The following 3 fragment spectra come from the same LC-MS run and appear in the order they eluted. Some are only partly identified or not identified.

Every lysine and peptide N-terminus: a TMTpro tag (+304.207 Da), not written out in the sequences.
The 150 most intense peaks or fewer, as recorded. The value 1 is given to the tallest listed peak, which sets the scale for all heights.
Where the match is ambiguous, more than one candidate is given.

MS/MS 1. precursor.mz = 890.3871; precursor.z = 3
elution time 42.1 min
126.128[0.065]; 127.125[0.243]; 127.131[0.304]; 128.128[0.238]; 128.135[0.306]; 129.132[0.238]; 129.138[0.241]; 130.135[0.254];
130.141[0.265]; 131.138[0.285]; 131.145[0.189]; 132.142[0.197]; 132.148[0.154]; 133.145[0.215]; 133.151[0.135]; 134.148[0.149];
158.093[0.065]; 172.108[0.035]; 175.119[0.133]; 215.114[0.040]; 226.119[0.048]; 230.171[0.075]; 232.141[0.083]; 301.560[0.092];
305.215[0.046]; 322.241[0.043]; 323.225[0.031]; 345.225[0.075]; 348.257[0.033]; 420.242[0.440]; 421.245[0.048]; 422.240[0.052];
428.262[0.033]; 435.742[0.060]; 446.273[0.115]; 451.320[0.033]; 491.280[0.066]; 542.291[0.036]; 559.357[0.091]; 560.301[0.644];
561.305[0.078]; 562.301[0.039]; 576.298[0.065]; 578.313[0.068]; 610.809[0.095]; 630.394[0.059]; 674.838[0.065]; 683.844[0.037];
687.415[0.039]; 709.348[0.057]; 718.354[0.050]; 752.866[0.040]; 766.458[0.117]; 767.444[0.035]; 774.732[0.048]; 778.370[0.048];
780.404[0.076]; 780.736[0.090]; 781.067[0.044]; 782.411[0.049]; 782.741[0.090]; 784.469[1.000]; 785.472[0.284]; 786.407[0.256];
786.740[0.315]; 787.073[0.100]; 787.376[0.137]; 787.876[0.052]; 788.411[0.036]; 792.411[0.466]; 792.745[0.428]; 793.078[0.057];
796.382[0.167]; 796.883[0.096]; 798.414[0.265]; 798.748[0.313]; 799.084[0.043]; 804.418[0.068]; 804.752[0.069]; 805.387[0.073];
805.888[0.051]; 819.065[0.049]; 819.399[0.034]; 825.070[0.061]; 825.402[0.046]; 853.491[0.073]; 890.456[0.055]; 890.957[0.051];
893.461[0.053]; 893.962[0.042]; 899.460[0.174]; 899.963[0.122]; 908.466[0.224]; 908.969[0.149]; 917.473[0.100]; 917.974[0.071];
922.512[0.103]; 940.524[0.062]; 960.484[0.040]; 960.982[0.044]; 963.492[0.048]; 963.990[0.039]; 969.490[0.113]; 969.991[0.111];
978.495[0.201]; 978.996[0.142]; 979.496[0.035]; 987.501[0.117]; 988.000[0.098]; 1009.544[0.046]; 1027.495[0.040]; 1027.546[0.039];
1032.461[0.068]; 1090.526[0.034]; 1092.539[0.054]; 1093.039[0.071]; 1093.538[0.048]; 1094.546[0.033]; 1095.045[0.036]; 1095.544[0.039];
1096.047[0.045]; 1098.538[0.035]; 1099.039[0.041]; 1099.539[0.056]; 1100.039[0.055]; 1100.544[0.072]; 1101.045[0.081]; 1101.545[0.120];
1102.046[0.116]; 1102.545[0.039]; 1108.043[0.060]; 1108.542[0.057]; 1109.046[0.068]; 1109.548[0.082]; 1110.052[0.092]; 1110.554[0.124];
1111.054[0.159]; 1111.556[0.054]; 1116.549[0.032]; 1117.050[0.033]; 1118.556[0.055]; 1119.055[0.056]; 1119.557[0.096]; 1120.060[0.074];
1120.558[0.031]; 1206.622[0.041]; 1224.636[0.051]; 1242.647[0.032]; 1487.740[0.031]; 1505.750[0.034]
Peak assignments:
* 175.119 = y1+ +R
* 232.141 = y2+ +G
* 345.225 = y3+ +L
* 446.273 = y4+ +T
* 559.357 = y5+ +L
* 630.394 = y6+ +A
* 687.415 = y7+ +G
* 784.469 = y8+ +P
* 420.242 = b1+ +D
* 491.280 = b2+ +A
* 158.093 = y1-NH3+
* 215.114 = y2-NH3+
* 428.262 = y4-H2O+
* 766.458 = y8-H2O+
* 767.444 = y8-NH3+
* 853.491 = y9-H3PO4+
* 940.524 = y10-H3PO4+
* 560.301 = b3-H3PO4+
* 435.742 = b6-H3PO4++
* 576.298 = b9-H3PO4++
* 683.844 = b11-H3PO4++
* 226.119 = int(PGA)
* 305.215 = tag ion
* 126.128 = reporter
* 127.125 = reporter
* 127.131 = reporter
* 128.128 = reporter
* 128.135 = reporter
* 129.132 = reporter
* 129.138 = reporter
* 130.135 = reporter
* 130.141 = reporter
* 131.138 = reporter
* 131.145 = reporter
* 132.142 = reporter
* 132.148 = reporter
* 133.145 = reporter
* 133.151 = reporter
* 134.148 = reporter
* 421.245 = b1+ 13C
* 561.305 = b3-H3PO4+ 13C
* 785.472 = y8+ 13C
Likeliest peptide: DAS[+79.9663]PGRGSHSQS[+79.9663]SS[+79.9663]PGALTLGR, low, 40%; or DAS[+79.9663]PGRGSHSQSS[+79.9663]S[+79.9663]PGALTLGR, very low, 20%; or DAS[+79.9663]PGRGSHSQS[+79.9663]S[+79.9663]SPGALTLGR, very low, 15%; or DASPGRGS[+79.9663]HSQS[+79.9663]SS[+79.9663]PGALTLGR, very low, 5%; or anything else, very low, 20%
Same sequence; the site is what is uncertain.

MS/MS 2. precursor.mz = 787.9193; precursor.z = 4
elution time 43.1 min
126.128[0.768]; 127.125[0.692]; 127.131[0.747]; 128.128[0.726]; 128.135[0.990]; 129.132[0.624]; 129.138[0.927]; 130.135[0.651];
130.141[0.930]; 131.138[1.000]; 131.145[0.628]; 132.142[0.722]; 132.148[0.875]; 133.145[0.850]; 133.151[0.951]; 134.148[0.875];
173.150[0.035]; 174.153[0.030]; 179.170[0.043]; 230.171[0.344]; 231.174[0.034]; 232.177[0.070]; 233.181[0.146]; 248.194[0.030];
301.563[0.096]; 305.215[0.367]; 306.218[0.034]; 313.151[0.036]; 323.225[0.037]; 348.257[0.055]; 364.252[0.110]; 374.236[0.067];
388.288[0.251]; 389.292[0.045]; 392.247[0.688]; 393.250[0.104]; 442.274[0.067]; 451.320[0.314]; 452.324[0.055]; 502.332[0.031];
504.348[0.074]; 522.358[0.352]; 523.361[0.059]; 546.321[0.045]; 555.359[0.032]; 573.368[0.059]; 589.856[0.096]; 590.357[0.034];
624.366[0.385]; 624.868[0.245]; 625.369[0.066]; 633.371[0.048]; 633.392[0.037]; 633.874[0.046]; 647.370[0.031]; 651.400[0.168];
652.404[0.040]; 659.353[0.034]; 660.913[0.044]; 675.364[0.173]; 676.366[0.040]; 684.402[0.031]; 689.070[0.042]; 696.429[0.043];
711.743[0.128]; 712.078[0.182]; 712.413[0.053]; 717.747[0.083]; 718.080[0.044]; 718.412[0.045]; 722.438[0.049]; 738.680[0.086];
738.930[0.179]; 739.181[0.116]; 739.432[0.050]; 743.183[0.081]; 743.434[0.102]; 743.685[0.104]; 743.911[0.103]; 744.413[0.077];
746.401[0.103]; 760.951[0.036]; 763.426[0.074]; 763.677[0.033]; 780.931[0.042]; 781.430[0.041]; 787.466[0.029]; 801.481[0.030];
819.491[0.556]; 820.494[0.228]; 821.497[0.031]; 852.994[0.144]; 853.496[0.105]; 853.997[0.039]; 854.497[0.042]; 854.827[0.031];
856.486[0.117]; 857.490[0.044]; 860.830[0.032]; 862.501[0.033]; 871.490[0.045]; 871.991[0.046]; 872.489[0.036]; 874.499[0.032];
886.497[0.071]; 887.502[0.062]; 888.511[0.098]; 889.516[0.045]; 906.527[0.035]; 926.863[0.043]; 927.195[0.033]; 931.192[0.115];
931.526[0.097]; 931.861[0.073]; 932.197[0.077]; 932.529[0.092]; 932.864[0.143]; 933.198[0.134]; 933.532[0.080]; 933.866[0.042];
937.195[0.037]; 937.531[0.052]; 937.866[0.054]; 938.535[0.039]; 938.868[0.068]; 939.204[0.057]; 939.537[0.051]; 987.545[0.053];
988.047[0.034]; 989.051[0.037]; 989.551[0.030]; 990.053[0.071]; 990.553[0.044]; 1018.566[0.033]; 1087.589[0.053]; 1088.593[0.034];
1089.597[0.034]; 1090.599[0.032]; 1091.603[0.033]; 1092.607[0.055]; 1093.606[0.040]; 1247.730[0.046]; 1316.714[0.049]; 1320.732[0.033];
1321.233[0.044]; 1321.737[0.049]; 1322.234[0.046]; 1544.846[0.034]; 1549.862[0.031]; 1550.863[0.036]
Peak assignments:
* 451.320 = y1+ +K
* 522.358 = y2+ +A
* 651.400 = y3+ +E
* 722.438 = y4+ +A
* 819.491 = y5+ +P
* 392.247 = b1+ +S
* 546.321 = b3+ +PG
* 675.364 = b4+ +E
* 746.401 = b5+ +A
* 589.856 = b6++ +K
* 504.348 = y2-H2O+
* 633.392 = y3-H2O+
* 801.481 = y5-H2O+
* 888.511 = y6-H3PO4+
* 660.913 = y7-H3PO4++
* 696.429 = y8-H3PO4++
* 760.951 = y9-H3PO4++
* 852.994 = y11-H3PO4++
* 1247.730 = b7-H3PO4+
* 624.366 = b7-H3PO4++
* 780.931 = b10-H3PO4++
* 364.252 = a1+
* 647.370 = a4+
* 787.466 = int(PGEAK)
* 305.215 = tag ion
* 126.128 = reporter
* 127.125 = reporter
* 127.131 = reporter
* 128.128 = reporter
* 128.135 = reporter
* 129.132 = reporter
* 129.138 = reporter
* 130.135 = reporter
* 130.141 = reporter
* 131.138 = reporter
* 131.145 = reporter
* 132.142 = reporter
* 132.148 = reporter
* 133.145 = reporter
* 133.151 = reporter
* 134.148 = reporter
* 306.218 = tag ion 13C
* 393.250 = b1+ 13C
* 452.324 = y1+ 13C
* 523.361 = y2+ 13C
* 590.357 = b6++ 13C
* 624.868 = b7-H3PO4++ 13C
* 625.369 = b7-H3PO4++ 13C2
* 652.404 = y3+ 13C
* 676.366 = b4+ 13C
* 781.430 = b10-H3PO4++ 13C
* 820.494 = y5+ 13C
* 821.497 = y5+ 13C2
* 853.496 = y11-H3PO4++ 13C
* 853.997 = y11-H3PO4++ 13C2
* 854.497 = y11-H3PO4++ 13C3
* 889.516 = y6-H3PO4+ 13C
Likeliest peptide: SPGEAKS[+79.9663]PSEAKS[+79.9663]PAEAK isolated at M+1, very high, 98%
PTMs: phosphorylation on S7 and phosphorylation on S13
Matched intensity: 75%
Order not fixed by the main ion series: P2-G3, S7-S13

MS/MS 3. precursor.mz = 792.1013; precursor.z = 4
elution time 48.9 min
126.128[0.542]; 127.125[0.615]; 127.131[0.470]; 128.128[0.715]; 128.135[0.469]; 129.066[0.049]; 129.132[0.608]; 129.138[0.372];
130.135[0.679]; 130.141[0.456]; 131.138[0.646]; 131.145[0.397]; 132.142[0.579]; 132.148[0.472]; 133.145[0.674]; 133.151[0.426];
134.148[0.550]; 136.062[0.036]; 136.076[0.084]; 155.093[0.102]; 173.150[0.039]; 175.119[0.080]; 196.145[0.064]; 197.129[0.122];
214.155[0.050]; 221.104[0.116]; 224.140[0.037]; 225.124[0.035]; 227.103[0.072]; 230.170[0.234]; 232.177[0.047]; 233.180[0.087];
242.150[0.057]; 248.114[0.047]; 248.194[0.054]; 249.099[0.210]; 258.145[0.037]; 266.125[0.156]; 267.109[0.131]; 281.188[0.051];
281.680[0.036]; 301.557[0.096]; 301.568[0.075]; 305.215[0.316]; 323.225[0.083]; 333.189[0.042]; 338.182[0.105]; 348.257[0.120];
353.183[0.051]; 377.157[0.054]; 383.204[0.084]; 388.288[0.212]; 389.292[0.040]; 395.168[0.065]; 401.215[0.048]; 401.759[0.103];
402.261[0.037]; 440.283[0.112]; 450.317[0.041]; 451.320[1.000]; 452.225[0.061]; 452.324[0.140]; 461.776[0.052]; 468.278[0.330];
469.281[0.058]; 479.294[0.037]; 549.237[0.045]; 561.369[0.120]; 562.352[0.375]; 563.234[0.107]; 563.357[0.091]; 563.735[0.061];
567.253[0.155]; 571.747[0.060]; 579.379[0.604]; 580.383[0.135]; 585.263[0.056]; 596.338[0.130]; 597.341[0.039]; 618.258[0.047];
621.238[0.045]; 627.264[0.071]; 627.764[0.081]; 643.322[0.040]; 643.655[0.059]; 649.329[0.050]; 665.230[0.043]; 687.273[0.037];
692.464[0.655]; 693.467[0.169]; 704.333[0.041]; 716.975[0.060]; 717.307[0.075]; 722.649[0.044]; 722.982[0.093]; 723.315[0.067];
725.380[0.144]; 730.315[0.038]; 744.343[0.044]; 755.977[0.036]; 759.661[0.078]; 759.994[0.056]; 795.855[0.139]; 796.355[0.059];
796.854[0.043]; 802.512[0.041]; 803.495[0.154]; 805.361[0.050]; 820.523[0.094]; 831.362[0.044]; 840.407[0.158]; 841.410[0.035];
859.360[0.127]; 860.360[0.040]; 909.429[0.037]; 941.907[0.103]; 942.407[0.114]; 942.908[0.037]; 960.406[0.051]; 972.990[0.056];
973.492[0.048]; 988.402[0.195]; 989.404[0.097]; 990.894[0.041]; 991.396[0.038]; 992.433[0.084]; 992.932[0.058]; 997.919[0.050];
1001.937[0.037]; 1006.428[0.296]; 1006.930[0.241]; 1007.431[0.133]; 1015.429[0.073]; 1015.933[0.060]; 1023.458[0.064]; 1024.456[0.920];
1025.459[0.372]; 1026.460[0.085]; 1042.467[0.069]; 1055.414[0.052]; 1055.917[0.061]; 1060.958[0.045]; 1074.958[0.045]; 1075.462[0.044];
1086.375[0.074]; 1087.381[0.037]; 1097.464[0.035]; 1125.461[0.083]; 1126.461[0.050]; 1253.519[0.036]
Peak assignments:
* 451.320 = y1+ +K
* 579.379 = y2+ +Q
* 692.464 = y3+ +L
* 820.523 = y4+ +Q
* 479.294 = y5++ +H
* 468.278 = b1+ +Y
* 596.338 = b2+ +Q
* 725.380 = b3+ +E
* 840.407 = b4+ +D
* 561.369 = y2-H2O+
* 562.352 = y2-NH3+
* 281.680 = y2-NH3++
* 802.512 = y4-H2O+
* 803.495 = y4-NH3+
* 972.990 = y13-H3PO4++
* 909.429 = b5-H3PO4+
* 1024.456 = b6-H3PO4+
* 990.894 = b13-H3PO4++
* 1055.414 = b14-H3PO4++
* 440.283 = a1+
* 214.155 = int(QL-CO)
* 227.103 = int(PE)
* 242.150 = int(QL)
* 249.099 = int(EH-H2O)
* 266.125 = int(HQ)
* 267.109 = int(EH)
* 377.157 = int(EHQ-H2O)
* 383.204 = int(PER)
* 395.168 = int(EHQ)
* 665.230 = int(PERS[+79.9663]D)
* 136.076 = imm(Y)
* 305.215 = tag ion
* 126.128 = reporter
* 127.125 = reporter
* 127.131 = reporter
* 128.128 = reporter
* 128.135 = reporter
* 129.132 = reporter
* 129.138 = reporter
* 130.135 = reporter
* 130.141 = reporter
* 131.138 = reporter
* 131.145 = reporter
* 132.142 = reporter
* 132.148 = reporter
* 133.145 = reporter
* 133.151 = reporter
* 134.148 = reporter
* 452.324 = y1+ 13C
* 469.281 = b1+ 13C
* 563.357 = y2-NH3+ 13C
* 580.383 = y2+ 13C
* 597.341 = b2+ 13C
* 693.467 = y3+ 13C
* 841.410 = b4+ 13C
* 973.492 = y13-H3PO4++ 13C
* 991.396 = b13-H3PO4++ 13C
* 1025.459 = b6-H3PO4+ 13C
* 1026.460 = b6-H3PO4+ 13C2
* 1055.917 = b14-H3PO4++ 13C
Likeliest peptide: YQEDS[+79.9663]DPERS[+79.9663]DYEEHQLQK isolated at M+1, low, 55%; or YQEDSDPERS[+79.9663]DY[+79.9663]EEHQLQK isolated at M+1, very low, 35%; or YQEDS[+79.9663]DPERSDY[+79.9663]EEHQLQK isolated at M+1, very low, 10%
Same sequence; the site is what is uncertain.

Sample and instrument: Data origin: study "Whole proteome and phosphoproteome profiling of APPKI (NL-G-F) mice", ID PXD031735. The sample analysed here came from Mus musculus. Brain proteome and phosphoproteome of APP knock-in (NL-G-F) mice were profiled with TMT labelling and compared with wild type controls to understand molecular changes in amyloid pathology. Conditions of this sample: material: brain. Protease used: trypsin. Which instrument and fragmentation? Q Exactive HF and HCD.